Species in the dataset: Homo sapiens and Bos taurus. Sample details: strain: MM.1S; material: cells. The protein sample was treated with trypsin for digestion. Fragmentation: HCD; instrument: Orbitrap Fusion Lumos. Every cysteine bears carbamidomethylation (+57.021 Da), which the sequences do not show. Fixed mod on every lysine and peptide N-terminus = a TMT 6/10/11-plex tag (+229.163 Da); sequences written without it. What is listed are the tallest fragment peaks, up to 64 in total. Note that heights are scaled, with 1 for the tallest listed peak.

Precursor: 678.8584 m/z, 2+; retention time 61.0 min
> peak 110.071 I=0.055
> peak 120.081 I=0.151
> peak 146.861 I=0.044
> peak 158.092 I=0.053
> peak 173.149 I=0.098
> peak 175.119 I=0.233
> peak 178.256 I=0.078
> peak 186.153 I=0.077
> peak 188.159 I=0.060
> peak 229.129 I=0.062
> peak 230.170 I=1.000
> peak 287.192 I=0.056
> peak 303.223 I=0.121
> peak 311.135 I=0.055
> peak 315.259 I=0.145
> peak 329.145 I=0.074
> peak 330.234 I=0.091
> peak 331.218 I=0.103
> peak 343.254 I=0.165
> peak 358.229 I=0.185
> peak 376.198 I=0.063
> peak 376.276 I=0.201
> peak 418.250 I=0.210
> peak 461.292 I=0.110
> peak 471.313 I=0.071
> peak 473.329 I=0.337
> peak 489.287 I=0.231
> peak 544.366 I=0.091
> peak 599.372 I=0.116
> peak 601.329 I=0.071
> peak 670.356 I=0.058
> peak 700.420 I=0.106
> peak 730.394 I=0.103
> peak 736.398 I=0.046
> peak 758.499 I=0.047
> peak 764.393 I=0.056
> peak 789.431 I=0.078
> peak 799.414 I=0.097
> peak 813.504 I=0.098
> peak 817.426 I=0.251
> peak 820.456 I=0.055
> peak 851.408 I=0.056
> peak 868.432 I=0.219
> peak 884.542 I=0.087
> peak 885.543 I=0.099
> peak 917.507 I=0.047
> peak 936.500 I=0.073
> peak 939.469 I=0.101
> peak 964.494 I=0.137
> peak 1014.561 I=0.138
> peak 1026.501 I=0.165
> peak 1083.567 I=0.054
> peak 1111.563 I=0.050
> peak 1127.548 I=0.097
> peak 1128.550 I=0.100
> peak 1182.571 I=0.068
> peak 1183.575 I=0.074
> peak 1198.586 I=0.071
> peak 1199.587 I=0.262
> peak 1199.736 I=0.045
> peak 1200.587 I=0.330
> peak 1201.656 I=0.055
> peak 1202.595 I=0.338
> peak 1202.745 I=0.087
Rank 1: TSAPSGSFFAR (99%)
Elemental formula: C58[13C]4H94N15[15N]O18
Error: -1.0 ppm
Share of listed intensity explained: 47%
From protein: Growth arrest-specific protein 2 (GAS2, O43903)
Species: Homo sapiens
Residues the ladder does not order: P4-G6
Explained peaks:
> peak 110.071 I=0.055 unknown
> peak 120.081 I=0.151 imm F
> peak 146.861 I=0.044 unknown
> peak 158.092 I=0.053 y1-NH3
> peak 173.149 I=0.098 unknown
> peak 175.119 I=0.233 y1
> peak 178.256 I=0.078 unknown
> peak 186.153 I=0.077 unknown
> peak 188.159 I=0.060 unknown
> peak 229.129 I=0.062 y2-NH3
> peak 230.170 I=1.000 cleaved tag
> peak 287.192 I=0.056 unknown
> peak 303.223 I=0.121 a1
> peak 311.135 I=0.055 unknown
> peak 315.259 I=0.145 unknown
> peak 329.145 I=0.074 PSGS internal
> peak 330.234 I=0.091 unknown
> peak 331.218 I=0.103 b1
> peak 343.254 I=0.165 unknown
> peak 358.229 I=0.185 unknown
> peak 376.198 I=0.063 y3-NH3
> peak 376.276 I=0.201 unknown
> peak 418.250 I=0.210 b2
> peak 461.292 I=0.110 a3
> peak 471.313 I=0.071 unknown
> peak 473.329 I=0.337 unknown
> peak 489.287 I=0.231 b3
> peak 544.366 I=0.091 unknown
> peak 599.372 I=0.116 unknown
> peak 601.329 I=0.071 unknown
> peak 670.356 I=0.058 unknown
> peak 700.420 I=0.106 unknown
> peak 730.394 I=0.103 b6
> peak 736.398 I=0.046 unknown
> peak 758.499 I=0.047 unknown
> peak 764.393 I=0.056 unknown
> peak 789.431 I=0.078 a7
> peak 799.414 I=0.097 b7-H2O
> peak 813.504 I=0.098 unknown
> peak 817.426 I=0.251 b7
> peak 820.456 I=0.055 unknown
> peak 851.408 I=0.056 y8-NH3
> peak 868.432 I=0.219 y8
> peak 884.542 I=0.087 unknown
> peak 885.543 I=0.099 unknown
> peak 917.507 I=0.047 unknown
> peak 936.500 I=0.073 a8
> peak 939.469 I=0.101 y9
> peak 964.494 I=0.137 b8
> peak 1014.561 I=0.138 unknown
> peak 1026.501 I=0.165 y10
> peak 1083.567 I=0.054 a9
> peak 1111.563 I=0.050 b9
> peak 1127.548 I=0.097 unknown
> peak 1128.550 I=0.100 unknown
> peak 1182.571 I=0.068 unknown
> peak 1183.575 I=0.074 unknown
> peak 1198.586 I=0.071 unknown
> peak 1199.587 I=0.262 unknown
> peak 1199.736 I=0.045 unknown
> peak 1200.587 I=0.330 unknown
> peak 1201.656 I=0.055 unknown
> peak 1202.595 I=0.338 unknown
> peak 1202.745 I=0.087 unknown